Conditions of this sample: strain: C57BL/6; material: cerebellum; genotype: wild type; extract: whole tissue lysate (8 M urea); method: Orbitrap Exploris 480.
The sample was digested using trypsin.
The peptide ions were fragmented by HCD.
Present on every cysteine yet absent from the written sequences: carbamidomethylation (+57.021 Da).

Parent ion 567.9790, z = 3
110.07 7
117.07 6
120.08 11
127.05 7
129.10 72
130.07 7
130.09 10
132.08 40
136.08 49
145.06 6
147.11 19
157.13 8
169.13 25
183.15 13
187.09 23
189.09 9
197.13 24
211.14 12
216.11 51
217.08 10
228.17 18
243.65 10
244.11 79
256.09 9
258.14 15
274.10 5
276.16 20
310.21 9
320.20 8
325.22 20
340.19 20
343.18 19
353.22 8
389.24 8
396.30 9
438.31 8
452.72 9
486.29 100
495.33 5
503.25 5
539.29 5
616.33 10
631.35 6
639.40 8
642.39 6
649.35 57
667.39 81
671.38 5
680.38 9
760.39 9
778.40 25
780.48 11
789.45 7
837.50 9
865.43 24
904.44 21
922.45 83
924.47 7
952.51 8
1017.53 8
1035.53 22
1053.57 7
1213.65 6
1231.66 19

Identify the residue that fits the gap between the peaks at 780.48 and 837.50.
The distance between the peaks is 57.02, which fits the residue mass of glycine (G), 57.02.

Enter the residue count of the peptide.
It contains 15 residues.

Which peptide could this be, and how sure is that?
1) GWVKPVIGSEYPLEK, probability 0.99

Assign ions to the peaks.
117.07: internal GS-CO, 127.05: internal GS-H2O, 129.10: y1-H2O, 130.09: y1-NH3, 136.08: immonium Y, 145.06: internal GS, 147.11: y1, 169.13: internal PV-CO, 183.15: internal PL-CO, 189.09: internal SE-CO, 197.13: internal PV, 211.14: internal PL, 216.11: a2, 217.08: internal SE, 228.17: internal VK, 243.65: y4++, 244.11: b2, 256.09: internal GSE-H2O, 258.14: y2-H2O, 274.10: internal GSE, 276.16: y2, 310.21: internal PVI, 325.22: internal VKP, 340.19: internal PLE, 343.18: b3, 389.24: y3, 438.31: internal KPVI, 452.72: y8-H2O++, 486.29: y4, 503.25: internal EYPL, 616.33: y11++, 631.35: y5-H2O, 639.40: a6, 649.35: y5, 667.39: b6, 671.38: y12-H2O++, 680.38: y12++, 760.39: y6-H2O, 778.40: y6, 780.48: b7, 837.50: b8, 865.43: y7, 904.44: y8-H2O, 922.45: y8, 1017.53: y9-H2O, 1035.53: y9, 1053.57: b10, 1213.65: y11-H2O, 1231.66: y11

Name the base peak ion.
The peak at m/z 486.29 is assigned to y4, which represents the last 4 residues (PLEK), charge 1+.